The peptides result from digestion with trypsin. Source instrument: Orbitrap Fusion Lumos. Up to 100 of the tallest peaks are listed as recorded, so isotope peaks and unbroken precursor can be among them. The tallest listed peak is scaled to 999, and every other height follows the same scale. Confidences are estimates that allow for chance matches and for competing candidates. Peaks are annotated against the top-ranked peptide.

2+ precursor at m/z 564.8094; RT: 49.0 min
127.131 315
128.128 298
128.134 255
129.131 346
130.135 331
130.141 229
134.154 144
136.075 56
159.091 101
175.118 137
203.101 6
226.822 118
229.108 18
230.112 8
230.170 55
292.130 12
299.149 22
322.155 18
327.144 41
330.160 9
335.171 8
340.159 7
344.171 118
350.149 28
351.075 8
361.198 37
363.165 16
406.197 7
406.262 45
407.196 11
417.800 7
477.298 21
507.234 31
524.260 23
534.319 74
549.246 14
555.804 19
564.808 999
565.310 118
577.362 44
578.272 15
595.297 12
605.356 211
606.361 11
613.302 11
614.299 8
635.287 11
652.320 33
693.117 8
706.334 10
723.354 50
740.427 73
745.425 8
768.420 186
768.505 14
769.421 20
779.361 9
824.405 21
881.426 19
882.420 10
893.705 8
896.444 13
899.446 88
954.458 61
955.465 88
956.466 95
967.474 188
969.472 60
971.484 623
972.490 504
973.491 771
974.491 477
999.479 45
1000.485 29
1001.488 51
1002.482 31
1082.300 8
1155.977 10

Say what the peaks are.
127.13 = tag reporter | 128.13 = tag reporter | 128.13 = tag reporter | 129.13 = tag reporter | 130.14 = tag reporter | 130.14 = tag reporter | 134.15 = tag reporter | 136.08 = imm. Y | 159.09 = imm. W | 175.12 = y1+ | 292.13 = int GAY | 344.17 = y2-NH3+ | 361.20 = y2+ | 363.17 = int AGAY | 406.26 = b1+ | 477.30 = b2+ | 507.23 = y3-NH3+ | 524.26 = y3+ | 534.32 = b3+ | 555.80 = precursor-H2O++ | 564.81 = precursor++ | 565.31 = precursor++ M+1 | 577.36 = a4+ | 578.27 = y4-NH3+ | 595.30 = y4+ | 605.36 = b4+ | 606.36 = b4+ M+1 | 635.29 = y5-NH3+ | 652.32 = y5+ | 706.33 = y6-NH3+ | 723.35 = y6+ | 740.43 = a5+ | 768.42 = b5+ | 769.42 = b5+ M+1

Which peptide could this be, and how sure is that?
1. (+304.21)-TAGAYWR - confident, 99%

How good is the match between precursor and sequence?
The m/z should be 564.8097 in theory, so the error is -0.5 ppm.

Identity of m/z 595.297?
Assignment for m/z 595.297: y4+, i.e. the last 4 residues (AYWR), charge 1+.